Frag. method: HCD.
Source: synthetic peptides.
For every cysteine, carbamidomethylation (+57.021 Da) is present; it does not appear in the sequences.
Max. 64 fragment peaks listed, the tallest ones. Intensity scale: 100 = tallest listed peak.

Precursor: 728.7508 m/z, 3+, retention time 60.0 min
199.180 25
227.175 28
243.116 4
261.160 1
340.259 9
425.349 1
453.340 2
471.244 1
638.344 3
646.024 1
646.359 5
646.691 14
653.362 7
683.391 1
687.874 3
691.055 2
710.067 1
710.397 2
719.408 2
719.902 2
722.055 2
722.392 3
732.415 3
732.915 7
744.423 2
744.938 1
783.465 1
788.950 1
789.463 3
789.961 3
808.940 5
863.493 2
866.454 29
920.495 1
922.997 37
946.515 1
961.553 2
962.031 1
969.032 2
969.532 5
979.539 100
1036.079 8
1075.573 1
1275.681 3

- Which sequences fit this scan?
  LLLLDELVSLENDVIETKK
Reliability: 99%

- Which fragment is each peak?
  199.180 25 a2
227.175 28 b2
243.116 4 ?
261.160 1 ?
340.259 9 b3
425.349 1 a4
453.340 2 b4
471.244 1 int LLDE
638.344 3 y11 2+
646.024 1 ?
646.359 5 ?
646.691 14 ?
653.362 7 y17 3+
683.391 1 ?
687.874 3 y12 2+
691.055 2 y18 3+
710.067 1 ?
710.397 2 ?
719.408 2 ?
719.902 2 ?
722.055 2 ?
722.392 3 ?
732.415 3 ?
732.915 7 ?
744.423 2 y13 2+
744.938 1 ?
783.465 1 ?
788.950 1 ?
789.463 3 ?
789.961 3 ?
808.940 5 y14 2+
863.493 2 ?
866.454 29 y15 2+
920.495 1 ?
922.997 37 y16 2+
946.515 1 y8
961.553 2 ?
962.031 1 ?
969.032 2 ?
969.532 5 ?
979.539 100 y17 2+
1036.079 8 y18 2+
1075.573 1 y9
1275.681 3 y11